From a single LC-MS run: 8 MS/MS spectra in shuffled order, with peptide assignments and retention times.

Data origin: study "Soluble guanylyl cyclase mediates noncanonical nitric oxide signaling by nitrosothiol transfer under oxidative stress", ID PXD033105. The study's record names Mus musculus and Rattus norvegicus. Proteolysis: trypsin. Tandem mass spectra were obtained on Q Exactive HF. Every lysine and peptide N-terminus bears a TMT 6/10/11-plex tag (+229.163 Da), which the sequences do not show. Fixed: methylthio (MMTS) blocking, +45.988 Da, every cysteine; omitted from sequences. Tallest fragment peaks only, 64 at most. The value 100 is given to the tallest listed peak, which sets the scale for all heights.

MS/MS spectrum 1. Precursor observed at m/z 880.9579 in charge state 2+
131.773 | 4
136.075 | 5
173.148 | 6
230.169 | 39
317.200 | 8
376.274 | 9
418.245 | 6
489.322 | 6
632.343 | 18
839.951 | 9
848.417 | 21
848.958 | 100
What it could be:
  STVDTDYQM(+15.99)VK, very high
Matched peaks: 136.075 -> Imm-Y, 230.169 -> intact tag, 317.200 -> b1, 376.274 -> y1, 418.245 -> b2, 489.322 -> a3, 632.343 -> b4, 848.417 -> b6, 848.958 -> p-CH4SO 2+
RT: 104.2 min

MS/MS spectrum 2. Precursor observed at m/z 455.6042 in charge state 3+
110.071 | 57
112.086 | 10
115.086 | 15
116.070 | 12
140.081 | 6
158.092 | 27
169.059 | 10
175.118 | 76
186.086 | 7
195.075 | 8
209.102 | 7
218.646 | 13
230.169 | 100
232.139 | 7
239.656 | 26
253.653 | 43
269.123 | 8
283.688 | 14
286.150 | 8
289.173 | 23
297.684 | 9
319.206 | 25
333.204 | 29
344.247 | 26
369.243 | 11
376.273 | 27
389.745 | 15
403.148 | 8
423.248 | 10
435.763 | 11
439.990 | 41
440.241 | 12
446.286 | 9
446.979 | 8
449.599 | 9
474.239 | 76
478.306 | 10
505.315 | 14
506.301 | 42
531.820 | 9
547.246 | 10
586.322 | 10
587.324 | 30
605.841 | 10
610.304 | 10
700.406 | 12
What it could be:
  RHAALLGGGQR, very high
Matched peaks: 110.071 -> Imm-H, 112.086 -> Imm-R-NH3, 158.092 -> y1-NH3, 175.118 -> y1, 186.086 -> int. GQ, 209.102 -> int. HA, 230.169 -> intact tag, 253.653 -> b2-NH3 2+, 286.150 -> y2-NH3, 289.173 -> b3-NH3 2+, 297.684 -> b3 2+, 333.204 -> b4 2+, 389.745 -> b5 2+, 446.286 -> b6 2+, 449.599 -> p-H2O 3+, 474.239 -> y5, 505.315 -> b2-H2O, 506.301 -> b2-NH3, 531.820 -> b9 2+, 587.324 -> y6, 700.406 -> y7
RT: 31.7 min

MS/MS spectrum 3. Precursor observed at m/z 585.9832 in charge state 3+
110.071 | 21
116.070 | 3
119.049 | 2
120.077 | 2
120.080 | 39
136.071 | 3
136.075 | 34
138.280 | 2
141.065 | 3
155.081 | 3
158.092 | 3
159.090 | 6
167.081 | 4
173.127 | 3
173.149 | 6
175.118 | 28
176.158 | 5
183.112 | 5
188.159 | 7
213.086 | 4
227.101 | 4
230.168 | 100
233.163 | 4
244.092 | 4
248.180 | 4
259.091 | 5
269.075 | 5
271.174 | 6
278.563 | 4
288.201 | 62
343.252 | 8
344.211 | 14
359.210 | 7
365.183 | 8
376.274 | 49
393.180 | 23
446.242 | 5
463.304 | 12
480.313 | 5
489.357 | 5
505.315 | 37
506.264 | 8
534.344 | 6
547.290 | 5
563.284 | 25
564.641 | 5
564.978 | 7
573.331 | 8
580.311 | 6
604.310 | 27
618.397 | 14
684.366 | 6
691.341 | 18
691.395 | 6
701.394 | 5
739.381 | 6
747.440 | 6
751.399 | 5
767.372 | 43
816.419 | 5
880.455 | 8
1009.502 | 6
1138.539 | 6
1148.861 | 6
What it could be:
  ESTGYLEELEK, very high
Matched peaks: 136.075 -> Imm-Y, 230.168 -> intact tag, 359.210 -> b1, 376.274 -> y1, 446.242 -> b2, 505.315 -> y2, 547.290 -> b3, 580.311 -> p-NH3 3+, 604.310 -> b4, 618.397 -> y3, 739.381 -> a5, 747.440 -> y4, 767.372 -> b5, 880.455 -> b6, 1009.502 -> b7, 1138.539 -> b8
RT: 150.7 min

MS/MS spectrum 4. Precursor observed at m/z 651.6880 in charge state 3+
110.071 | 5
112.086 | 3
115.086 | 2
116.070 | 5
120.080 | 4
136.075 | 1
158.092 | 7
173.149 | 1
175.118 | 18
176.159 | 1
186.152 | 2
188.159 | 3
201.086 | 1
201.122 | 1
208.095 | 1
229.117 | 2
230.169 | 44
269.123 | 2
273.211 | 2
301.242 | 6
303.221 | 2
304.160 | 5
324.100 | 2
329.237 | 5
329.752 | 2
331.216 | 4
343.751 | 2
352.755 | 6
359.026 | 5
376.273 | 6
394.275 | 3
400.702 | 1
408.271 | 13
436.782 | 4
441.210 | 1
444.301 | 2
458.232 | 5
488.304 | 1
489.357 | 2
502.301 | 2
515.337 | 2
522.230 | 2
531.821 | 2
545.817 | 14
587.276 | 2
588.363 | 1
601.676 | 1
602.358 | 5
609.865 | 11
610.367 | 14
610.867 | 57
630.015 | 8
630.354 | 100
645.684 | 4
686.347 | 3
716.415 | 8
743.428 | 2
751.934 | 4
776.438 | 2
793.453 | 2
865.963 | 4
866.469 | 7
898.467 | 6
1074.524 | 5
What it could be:
  VKEGMSIVEAM(+15.99)ER, very high
Matched peaks: 112.086 -> Imm-R-NH3, 158.092 -> y1-NH3, 175.118 -> y1, 230.169 -> intact tag, 301.242 -> a1, 304.160 -> y2, 329.237 -> b1, 343.751 -> b2 2+, 408.271 -> b3 2+, 436.782 -> b4 2+, 458.232 -> y4-CH4SO, 502.301 -> b5 2+, 522.230 -> y4, 545.817 -> b6 2+, 587.276 -> y5-CH4SO, 602.358 -> b7 2+, 630.354 -> p-CH4SO 3+, 645.684 -> p-H2O 3+, 686.347 -> y6-CH4SO, 716.415 -> b9 2+, 751.934 -> b10 2+, 1074.524 -> y10-CH4SO
RT: 116.9 min

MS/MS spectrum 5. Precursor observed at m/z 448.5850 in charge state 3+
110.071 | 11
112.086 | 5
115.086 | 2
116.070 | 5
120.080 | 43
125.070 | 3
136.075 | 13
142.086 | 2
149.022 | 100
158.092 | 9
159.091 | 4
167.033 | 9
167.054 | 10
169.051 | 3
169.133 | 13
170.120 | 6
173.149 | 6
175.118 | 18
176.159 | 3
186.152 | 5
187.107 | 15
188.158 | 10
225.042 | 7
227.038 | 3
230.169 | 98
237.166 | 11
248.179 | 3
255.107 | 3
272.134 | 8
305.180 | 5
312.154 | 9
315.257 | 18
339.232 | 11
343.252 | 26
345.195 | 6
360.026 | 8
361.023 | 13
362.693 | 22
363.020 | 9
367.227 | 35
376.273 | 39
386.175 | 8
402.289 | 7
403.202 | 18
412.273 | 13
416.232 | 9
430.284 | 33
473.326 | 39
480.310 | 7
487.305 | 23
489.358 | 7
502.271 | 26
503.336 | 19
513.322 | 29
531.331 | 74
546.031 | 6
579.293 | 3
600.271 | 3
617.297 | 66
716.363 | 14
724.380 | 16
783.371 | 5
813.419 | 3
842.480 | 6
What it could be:
  ISTPVDVNNR, very high
Matched peaks: 112.086 -> Imm-R-NH3, 158.092 -> y1-NH3, 175.118 -> y1, 230.169 -> intact tag, 272.134 -> y2-NH3, 312.154 -> int. PVD, 315.257 -> a1, 343.252 -> b1, 386.175 -> y3-NH3, 402.289 -> a2, 403.202 -> y3, 412.273 -> b2-H2O, 430.284 -> b2, 502.271 -> y4, 503.336 -> a3, 513.322 -> b3-H2O, 531.331 -> b3, 600.271 -> y5-NH3, 617.297 -> y5, 716.363 -> y6, 813.419 -> y7, 842.480 -> b6
RT: 101.0 min

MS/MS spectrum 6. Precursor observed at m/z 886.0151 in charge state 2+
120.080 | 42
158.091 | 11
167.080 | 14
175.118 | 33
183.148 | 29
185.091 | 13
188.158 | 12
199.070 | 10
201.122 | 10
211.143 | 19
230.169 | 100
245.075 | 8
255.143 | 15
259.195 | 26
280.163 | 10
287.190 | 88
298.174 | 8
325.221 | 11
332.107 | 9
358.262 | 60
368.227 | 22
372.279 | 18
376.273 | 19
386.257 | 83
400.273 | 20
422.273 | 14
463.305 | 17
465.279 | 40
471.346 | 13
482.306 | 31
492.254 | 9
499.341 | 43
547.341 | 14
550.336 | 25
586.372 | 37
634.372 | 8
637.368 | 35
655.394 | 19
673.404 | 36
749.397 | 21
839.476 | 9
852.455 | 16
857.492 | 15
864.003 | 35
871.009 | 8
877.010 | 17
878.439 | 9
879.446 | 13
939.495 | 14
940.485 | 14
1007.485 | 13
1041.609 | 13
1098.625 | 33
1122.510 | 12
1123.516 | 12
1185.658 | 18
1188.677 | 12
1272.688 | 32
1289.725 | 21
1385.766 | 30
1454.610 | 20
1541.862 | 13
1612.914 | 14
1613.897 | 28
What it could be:
  GVLSSPSLAFTPPIR, very high
Matched peaks: 120.080 -> Imm-F, 158.091 -> y1-NH3, 167.080 -> int. SP-H2O, 175.118 -> y1, 183.148 -> int. PI-CO, 185.091 -> int. SP, 201.122 -> int. LS, 211.143 -> int. PI, 230.169 -> intact tag, 259.195 -> a1, 280.163 -> int. PSL-H2O, 287.190 -> b1, 298.174 -> int. PSL, 358.262 -> a2, 368.227 -> y3-NH3, 386.257 -> b2, 465.279 -> y4-NH3, 471.346 -> a3, 482.306 -> y4, 499.341 -> b3, 586.372 -> b4, 655.394 -> b5-H2O, 673.404 -> b5, 839.476 -> b7-H2O, 857.492 -> b7, 877.010 -> p-H2O 2+, 1041.609 -> b9, 1098.625 -> y10, 1185.658 -> y11, 1188.677 -> b10, 1272.688 -> y12, 1289.725 -> b11, 1385.766 -> y13
RT: 167.0 min

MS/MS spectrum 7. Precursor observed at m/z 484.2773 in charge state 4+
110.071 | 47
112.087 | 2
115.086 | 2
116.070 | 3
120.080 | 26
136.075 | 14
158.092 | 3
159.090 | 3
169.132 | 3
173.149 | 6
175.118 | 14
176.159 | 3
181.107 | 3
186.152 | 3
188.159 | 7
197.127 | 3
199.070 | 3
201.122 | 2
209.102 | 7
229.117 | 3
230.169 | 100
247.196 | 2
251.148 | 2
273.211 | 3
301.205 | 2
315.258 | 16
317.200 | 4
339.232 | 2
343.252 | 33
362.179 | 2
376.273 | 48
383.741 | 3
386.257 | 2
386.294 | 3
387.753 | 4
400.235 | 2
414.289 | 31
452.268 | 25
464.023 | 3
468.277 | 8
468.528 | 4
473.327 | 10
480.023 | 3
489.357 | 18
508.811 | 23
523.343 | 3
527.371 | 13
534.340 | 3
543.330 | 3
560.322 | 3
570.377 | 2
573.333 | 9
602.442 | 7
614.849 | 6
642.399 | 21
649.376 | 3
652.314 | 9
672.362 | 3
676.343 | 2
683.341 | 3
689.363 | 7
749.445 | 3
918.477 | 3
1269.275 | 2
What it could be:
  LALDM(+15.99)EIHAYRK, very high
Matched peaks: 110.071 -> Imm-H, 112.087 -> Imm-R-NH3, 136.075 -> Imm-Y, 181.107 -> int. HA-CO, 201.122 -> int. LD-CO, 209.102 -> int. HA, 229.117 -> int. LD, 230.169 -> intact tag, 251.148 -> int. IH, 315.258 -> a1, 343.252 -> b1, 376.273 -> y1, 383.741 -> y4 2+, 386.294 -> a2, 414.289 -> b2, 452.268 -> y5 2+, 468.277 -> p-CH4SO 4+, 468.528 -> p-CH4SO 4+ 13C, 480.023 -> p-NH3 4+, 508.811 -> y6 2+, 527.371 -> b3, 573.333 -> y7 2+, 642.399 -> b4, 749.445 -> y4-NH3, 918.477 -> b6
RT: 117.3 min

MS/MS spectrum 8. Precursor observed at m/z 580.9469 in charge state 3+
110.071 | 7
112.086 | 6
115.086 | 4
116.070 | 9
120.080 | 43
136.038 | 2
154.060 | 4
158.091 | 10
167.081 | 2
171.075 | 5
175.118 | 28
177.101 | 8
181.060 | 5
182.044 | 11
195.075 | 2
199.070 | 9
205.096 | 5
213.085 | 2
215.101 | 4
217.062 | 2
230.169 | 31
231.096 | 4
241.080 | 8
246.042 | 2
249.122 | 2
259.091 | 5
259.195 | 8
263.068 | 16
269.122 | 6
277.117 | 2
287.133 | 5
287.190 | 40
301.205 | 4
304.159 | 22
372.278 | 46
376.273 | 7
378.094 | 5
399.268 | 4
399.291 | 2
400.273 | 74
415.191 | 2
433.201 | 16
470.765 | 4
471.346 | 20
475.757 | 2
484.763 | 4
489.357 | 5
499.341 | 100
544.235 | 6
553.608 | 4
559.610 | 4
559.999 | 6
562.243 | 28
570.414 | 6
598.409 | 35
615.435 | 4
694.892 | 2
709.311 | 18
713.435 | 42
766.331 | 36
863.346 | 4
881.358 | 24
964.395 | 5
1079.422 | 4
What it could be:
  GLVVDM(+15.99)DGFEEER, very high
Matched peaks: 112.086 -> Imm-R-NH3, 120.080 -> Imm-F, 158.091 -> y1-NH3, 175.118 -> y1, 177.101 -> int. GF-CO, 205.096 -> int. GF, 215.101 -> int. VD, 230.169 -> intact tag, 231.096 -> int. EE-CO, 241.080 -> int. EE-H2O, 249.122 -> int. FE-CO, 259.091 -> int. EE, 259.195 -> a1, 263.068 -> int. DM(+15.99), 277.117 -> int. FE, 287.133 -> y2-NH3, 287.190 -> b1, 304.159 -> y2, 372.278 -> a2, 378.094 -> int. DM(+15.99)D, 400.273 -> b2, 415.191 -> y3-H2O, 433.201 -> y3, 471.346 -> a3, 499.341 -> b3, 544.235 -> y4-H2O, 559.610 -> p-CH4SO 3+, 562.243 -> y4, 570.414 -> a4, 598.409 -> b4, 709.311 -> y5, 713.435 -> b5, 766.331 -> y6, 863.346 -> y7-H2O, 881.358 -> y7, 964.395 -> y8-CH4SO, 1079.422 -> y9-CH4SO
RT: 139.2 min